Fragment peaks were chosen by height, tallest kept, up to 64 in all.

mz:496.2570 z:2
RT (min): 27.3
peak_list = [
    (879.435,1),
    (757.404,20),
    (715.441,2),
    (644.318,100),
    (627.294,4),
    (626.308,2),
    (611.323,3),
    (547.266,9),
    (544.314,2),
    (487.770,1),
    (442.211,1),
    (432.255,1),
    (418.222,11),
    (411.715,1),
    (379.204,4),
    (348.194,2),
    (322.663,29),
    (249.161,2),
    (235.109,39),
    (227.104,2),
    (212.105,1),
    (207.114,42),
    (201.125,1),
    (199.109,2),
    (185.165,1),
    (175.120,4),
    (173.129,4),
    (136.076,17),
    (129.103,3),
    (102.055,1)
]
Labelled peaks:
- 102.055: imm E
- 136.076: imm Y
- 175.120: y1
- 199.109: int(PE-CO)
- 207.114: a2
- 227.104: int(PE)
- 235.109: b2
- 322.663: y5++
- 348.194: b3
- 379.204: y6++
- 418.222: y3
- 547.266: y4
- 626.308: y5-H2O
- 627.294: y5-NH3
- 644.318: y5
- 757.404: y6
Leading candidate: AYLPEGWR
Match confidence: 99%
PTMs: none
Molecular formula: C47H66N12O12
Observed mass: 990.499 Da

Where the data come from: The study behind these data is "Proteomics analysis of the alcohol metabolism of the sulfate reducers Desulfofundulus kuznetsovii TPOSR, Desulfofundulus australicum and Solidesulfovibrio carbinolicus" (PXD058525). Digestion protease: trypsin. These are HCD spectra acquired on Orbitrap Exploris 480.